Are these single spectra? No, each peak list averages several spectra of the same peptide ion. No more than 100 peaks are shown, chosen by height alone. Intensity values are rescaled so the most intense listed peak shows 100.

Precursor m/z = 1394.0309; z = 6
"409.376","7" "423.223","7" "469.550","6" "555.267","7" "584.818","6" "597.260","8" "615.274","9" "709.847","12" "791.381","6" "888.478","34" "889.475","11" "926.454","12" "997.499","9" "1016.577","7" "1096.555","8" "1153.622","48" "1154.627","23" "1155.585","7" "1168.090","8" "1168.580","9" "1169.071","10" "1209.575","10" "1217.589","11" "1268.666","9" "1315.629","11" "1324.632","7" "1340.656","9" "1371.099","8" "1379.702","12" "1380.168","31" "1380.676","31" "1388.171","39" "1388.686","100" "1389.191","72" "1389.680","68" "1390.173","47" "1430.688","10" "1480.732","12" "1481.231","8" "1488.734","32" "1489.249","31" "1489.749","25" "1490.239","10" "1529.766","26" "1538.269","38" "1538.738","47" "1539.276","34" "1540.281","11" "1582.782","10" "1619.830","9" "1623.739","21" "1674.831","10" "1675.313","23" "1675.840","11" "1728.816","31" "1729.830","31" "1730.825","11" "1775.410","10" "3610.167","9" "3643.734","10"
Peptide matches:
1. STSGGTAALGC(cam)LVKDYFPEPVTVSWNSGALTSGVHTFPAVLQSSGLYSLSSVVTVPSSSLGTQTYIC(cam)NVN(deam)HKPSNTKVDK	low
2. STSGGTAALGC(cam)LVKDYFPEPVTVSWNSGALTSGVHTFPAVLQSSGLYSLSSVVTVPSSSLGTQ(deam)TYIC(cam)NVNHKPSNTKVDK	very low
Annotation under the best match:
888.478: y8
1016.577: y9
1153.622: y10
1268.666: y11
1388.686: y25++
1488.734: y27++
1538.269: y28++
1674.831: y31++
709.847: b15++
791.381: b16++
1728.816: b17
1380.168: y25-NH3++
1529.766: y28-NH3++
615.274: b8-H2O
423.223: int. PEPV
889.475: y8 13C
1154.627: y10 13C
1380.676: y25-NH3++ 13C
1389.191: y25++ 13C
1389.680: y25++ 13C2
1390.173: y25++ 13C3
1489.249: y27++ 13C
1489.749: y27++ 13C2
1490.239: y27++ 13C3
1675.313: y31++ 13C
1675.840: y31++ 13C2
1729.830: b17 13C
1730.825: b17 13C2

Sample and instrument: Ions fragmented via HCD.